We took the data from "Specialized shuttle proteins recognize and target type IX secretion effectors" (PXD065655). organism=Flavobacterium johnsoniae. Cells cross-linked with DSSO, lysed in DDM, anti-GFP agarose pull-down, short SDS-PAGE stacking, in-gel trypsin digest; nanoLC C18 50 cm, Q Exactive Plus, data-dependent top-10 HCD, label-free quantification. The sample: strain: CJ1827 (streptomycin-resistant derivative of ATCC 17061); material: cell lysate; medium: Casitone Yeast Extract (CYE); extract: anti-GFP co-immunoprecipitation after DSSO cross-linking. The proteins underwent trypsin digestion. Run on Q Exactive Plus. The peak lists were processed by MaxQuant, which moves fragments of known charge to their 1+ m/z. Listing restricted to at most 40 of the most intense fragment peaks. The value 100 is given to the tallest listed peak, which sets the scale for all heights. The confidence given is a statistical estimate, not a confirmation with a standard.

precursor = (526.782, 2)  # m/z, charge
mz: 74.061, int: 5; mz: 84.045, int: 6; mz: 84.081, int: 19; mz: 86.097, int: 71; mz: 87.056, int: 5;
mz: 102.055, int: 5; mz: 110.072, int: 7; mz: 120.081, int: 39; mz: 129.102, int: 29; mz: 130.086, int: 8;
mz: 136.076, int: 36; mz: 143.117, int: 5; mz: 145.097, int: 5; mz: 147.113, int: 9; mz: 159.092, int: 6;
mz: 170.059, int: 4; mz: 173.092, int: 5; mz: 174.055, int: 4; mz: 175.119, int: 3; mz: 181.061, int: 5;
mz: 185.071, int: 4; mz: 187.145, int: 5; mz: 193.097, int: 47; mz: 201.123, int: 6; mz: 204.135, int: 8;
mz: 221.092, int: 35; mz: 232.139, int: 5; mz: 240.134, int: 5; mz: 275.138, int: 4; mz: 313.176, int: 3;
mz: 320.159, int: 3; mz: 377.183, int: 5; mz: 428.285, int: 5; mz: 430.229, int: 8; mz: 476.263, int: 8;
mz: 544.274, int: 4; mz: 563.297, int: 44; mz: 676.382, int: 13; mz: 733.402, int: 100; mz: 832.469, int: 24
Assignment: GYVGISIMGR
Chance of being right: 50%
Also possible: GYVGISLMGR (50%)
Leucine and isoleucine cannot be told apart here.
Interpreted peaks, assuming the first: y1 +R (175.12), y2 +G (232.14), y4 +IM (476.26), y5 +S (563.30), y6 +I (676.38), y7 +G (733.40), y8 +V (832.47), b2 +GY (221.09), b3 +V (320.16), b4 +G (377.18), a2 (193.10), internal IS (201.12), imm(L/I) (86.10), imm(Y) (136.08)